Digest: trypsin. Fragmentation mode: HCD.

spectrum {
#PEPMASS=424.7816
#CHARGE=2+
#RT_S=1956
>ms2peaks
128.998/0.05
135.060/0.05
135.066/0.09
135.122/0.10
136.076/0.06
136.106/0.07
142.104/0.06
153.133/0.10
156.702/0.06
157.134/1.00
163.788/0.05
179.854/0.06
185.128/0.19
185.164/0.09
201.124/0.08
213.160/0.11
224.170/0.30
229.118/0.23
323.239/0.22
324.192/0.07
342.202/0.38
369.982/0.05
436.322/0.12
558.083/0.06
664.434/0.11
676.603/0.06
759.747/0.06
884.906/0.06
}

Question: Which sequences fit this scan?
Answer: ALEVLVAK(+6)
Confidence in the match: very strong, 99%

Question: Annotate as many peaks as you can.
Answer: 153.13 y1, 224.17 y2, 323.24 y3, 436.32 y4, 664.43 y6, 185.13 b2, 135.12 y1-H2O, 136.11 y1-NH3, 157.13 a2, 185.16 internal-VL-CO, 201.12 internal-EV-CO, 213.16 internal-VL, 229.12 internal-EV, 324.19 internal-LEV-H2O, 342.20 internal-LEV